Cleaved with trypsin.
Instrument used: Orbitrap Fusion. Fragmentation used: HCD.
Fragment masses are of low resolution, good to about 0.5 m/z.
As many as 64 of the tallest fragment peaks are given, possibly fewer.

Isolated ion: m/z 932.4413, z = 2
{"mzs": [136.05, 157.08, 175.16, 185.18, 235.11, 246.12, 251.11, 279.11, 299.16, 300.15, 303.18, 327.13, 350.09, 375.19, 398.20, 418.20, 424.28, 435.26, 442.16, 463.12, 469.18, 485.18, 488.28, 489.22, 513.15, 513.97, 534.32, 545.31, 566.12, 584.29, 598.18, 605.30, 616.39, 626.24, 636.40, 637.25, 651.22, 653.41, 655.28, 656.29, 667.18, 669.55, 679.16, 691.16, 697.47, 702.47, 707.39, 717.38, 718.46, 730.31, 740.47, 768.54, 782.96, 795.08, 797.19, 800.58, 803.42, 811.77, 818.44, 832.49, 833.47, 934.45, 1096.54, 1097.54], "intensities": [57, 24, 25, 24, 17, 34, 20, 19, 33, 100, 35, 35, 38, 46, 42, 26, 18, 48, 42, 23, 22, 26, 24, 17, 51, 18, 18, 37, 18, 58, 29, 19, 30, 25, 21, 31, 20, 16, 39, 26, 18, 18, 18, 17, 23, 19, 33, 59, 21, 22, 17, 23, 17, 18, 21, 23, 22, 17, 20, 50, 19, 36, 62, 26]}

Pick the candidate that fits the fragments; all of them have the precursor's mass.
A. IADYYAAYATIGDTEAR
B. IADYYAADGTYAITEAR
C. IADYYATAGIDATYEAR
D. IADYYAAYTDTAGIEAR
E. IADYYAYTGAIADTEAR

D
How many b and y ions does each candidate match? 12 for A, 12 for B, 10 for C, 17 for D and 10 for E.

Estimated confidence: 99%
Assigned peaks: 136.05 [imm(Y)]; 157.08 [y1-18 or a2]; 175.16 [y1]; 185.18 [b2]; 246.12 [y2]; 300.15 [b3]; 375.19 [y3]; 435.26 [a4]; 463.12 [b4]; 488.28 [y4]; 545.31 [y5]; 584.29 [y11(2+)]; 616.39 [y6]; 626.24 [b5]; 697.47 [b6]; 717.38 [y7]; 718.46 [y7 M+1]; 782.96 [y14(2+)]; 832.49 [y8]; 833.47 [y8 M+1]; 1096.54 [y10]; 1097.54 [y10 M+1]